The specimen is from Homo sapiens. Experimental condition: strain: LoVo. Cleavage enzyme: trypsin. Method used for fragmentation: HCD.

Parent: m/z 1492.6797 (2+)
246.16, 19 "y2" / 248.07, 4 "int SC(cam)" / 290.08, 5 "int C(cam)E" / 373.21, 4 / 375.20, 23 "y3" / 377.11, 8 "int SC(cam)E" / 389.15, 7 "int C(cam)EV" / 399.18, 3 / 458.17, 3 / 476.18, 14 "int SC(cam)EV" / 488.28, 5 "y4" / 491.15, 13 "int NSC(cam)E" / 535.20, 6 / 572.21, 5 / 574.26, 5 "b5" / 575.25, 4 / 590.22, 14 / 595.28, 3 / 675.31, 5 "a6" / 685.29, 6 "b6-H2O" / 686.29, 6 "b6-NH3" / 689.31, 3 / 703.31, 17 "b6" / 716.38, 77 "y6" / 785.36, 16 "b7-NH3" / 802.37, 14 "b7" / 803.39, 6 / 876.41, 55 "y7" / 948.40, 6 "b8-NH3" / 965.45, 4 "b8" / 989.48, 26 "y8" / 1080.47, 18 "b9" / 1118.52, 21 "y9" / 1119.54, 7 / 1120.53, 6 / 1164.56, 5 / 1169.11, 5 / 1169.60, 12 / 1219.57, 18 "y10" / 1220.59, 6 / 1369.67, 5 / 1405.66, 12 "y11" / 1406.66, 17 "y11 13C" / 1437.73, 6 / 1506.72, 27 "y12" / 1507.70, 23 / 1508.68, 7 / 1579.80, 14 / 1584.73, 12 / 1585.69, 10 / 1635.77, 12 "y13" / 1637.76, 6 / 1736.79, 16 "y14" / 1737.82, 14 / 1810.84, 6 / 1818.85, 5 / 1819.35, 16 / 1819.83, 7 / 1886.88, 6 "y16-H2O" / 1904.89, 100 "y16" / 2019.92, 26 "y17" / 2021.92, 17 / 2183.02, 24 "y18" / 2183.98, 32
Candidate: VLNSC(cam)EVYDPATETWTELC(cam)PMIEAR
Probability: 0.99
Runners-up: none in contention
Modifications: carbamidomethylation on C5 and carbamidomethylation on C19
Monoisotopic mass: 2983.3402 Da
Error: +1.6 ppm
Matched intensity: 70%
Bond coverage: 17 of 24
Protein match: Kelch-like protein 7 (KLHL7, Q8IXQ5)
Observed mass: 2983.345 Da
Stretches of unproven order: V1-C5, P10-A11, P20-M21, A24-R25